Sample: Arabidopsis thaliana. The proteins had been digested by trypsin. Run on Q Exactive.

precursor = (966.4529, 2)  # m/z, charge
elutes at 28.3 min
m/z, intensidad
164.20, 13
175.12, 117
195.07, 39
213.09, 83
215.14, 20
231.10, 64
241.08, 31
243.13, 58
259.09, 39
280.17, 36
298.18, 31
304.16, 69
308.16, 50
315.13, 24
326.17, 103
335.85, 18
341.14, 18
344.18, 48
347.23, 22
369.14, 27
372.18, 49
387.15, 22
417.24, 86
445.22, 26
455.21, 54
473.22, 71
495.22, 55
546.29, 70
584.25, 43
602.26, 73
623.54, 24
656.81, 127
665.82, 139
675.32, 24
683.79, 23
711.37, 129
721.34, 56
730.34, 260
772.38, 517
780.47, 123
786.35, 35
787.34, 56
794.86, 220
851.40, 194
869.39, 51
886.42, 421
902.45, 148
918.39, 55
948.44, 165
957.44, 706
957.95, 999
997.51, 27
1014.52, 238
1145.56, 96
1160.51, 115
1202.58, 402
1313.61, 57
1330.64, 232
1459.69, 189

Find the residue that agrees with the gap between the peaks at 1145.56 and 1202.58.
Subtraction gives 57.02, which matches the residue mass of glycine (G) (57.02).

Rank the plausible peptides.
- ETLEEQGMKNPEEIER (prob. 0.99)

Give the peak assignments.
[(957.95, "p-NH3(2+)"), (957.44, "p-H2O(2+)"), (772.38, "y6"), (886.42, "y7"), (1202.58, "y10"), (730.34, "y12(2+)"), (1014.52, "y8"), (1330.64, "y11"), (794.86, "y13(2+)"), (851.40, "y14(2+)"), (1459.69, "y12"), (665.82, "y11(2+)"), (656.81, "y11-H2O(2+)"), (175.12, "y1"), (1160.51, "b10"), (326.17, "b3-H2O"), (1145.56, "y9"), (417.24, "y3"), (213.09, "b2-H2O"), (602.26, "b5"), (473.22, "b4"), (546.29, "y4"), (304.16, "y2"), (231.10, "b2"), (243.13, "int(LE)"), (1313.61, "y11-NH3"), (721.34, "y12-H2O(2+)"), (787.34, "b7"), (918.39, "b8"), (455.21, "b4-H2O"), (869.39, "y7-NH3"), (372.18, "int(LEE)"), (344.18, "b3"), (584.25, "b5-H2O"), (259.09, "int(EE)"), (786.35, "y13-NH3(2+)"), (241.08, "int(EE-H2O)"), (369.14, "int(EEQ-H2O)"), (445.22, "a4"), (675.32, "y5"), (315.13, "int(EQG)"), (387.15, "int(EEQ)"), (215.14, "int(TL)"), (341.14, "int(NPE)")]

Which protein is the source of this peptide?
Protein RRC1 (RRC1, Q9C5J3), residues 811 to 826 (other genes whose proteins hold it: 1).

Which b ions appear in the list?
b2, b3, b4, b5, b7, b8 and b10.